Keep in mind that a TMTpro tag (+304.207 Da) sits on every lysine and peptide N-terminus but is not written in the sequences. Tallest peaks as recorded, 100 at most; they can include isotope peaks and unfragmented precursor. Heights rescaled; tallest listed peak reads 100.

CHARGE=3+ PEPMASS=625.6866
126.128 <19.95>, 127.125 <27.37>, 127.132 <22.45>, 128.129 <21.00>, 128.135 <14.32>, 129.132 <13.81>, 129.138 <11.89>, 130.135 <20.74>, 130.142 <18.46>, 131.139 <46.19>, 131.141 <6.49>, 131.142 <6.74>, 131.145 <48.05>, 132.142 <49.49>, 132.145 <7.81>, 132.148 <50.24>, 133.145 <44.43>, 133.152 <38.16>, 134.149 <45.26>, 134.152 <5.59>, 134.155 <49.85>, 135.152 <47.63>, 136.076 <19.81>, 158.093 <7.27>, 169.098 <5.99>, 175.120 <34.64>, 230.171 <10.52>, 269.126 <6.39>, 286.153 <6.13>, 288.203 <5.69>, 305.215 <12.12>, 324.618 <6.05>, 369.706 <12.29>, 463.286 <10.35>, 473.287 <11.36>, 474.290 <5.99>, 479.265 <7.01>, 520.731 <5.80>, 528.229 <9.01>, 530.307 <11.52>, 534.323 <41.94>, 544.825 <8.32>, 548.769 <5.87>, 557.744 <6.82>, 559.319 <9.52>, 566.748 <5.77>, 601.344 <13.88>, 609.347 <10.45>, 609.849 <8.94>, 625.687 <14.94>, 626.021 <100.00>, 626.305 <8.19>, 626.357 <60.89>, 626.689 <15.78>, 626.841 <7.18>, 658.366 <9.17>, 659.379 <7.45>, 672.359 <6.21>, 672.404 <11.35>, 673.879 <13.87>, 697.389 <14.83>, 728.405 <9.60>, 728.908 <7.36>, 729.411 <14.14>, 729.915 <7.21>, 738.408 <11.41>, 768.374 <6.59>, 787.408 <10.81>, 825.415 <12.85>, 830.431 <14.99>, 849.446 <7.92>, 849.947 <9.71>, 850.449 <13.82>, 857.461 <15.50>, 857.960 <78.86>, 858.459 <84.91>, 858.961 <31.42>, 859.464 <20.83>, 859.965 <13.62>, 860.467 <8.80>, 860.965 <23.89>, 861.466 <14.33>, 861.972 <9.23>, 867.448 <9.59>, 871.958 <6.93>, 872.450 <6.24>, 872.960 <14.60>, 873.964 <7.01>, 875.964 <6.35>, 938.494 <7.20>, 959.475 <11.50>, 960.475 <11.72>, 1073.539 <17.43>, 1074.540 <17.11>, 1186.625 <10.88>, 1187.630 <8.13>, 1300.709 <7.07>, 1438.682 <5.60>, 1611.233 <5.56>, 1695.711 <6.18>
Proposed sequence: DRIIGTQEQLNQR (confidence 0.99)
Monoisotopic mass: 1874.0295 Da
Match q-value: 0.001
Organism: Mus musculus
Precursor neutral mass: 1874.038 Da
Residues whose order the peaks leave open: R2-I3, G5-Q7, L10-Q12
Annotation:
126.128 reporter
127.125 reporter
127.132 reporter
128.129 reporter
128.135 reporter
129.132 reporter
129.138 reporter
130.135 reporter
130.142 reporter
131.139 reporter
131.141 reporter
131.142 reporter
131.145 reporter
132.142 reporter
132.145 reporter
132.148 reporter
133.145 reporter
133.152 reporter
134.149 reporter
134.152 reporter
134.155 reporter
135.152 reporter
158.093 y1-NH3
175.120 y1
286.153 y2-NH3
305.215 tag ion
530.307 y4
544.825 b7^2
559.319 b2-NH3
609.347 b8^2
609.849 b8^2+i
625.687 precursor^3
658.366 y5
672.404 b3-NH3
728.405 y12^2
728.908 y12^2+i
787.408 y6
1073.539 y9
1074.540 y9+i
1186.625 y10
1187.630 y10+i

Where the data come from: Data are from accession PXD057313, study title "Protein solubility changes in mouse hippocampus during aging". The sample under study is from Mus musculus. Sample details: run type: fraction series; material: hippocampus; fraction: 34. The proteins had been digested by trypsin. Spectra were recorded on Orbitrap Exploris 480 using HCD fragmentation.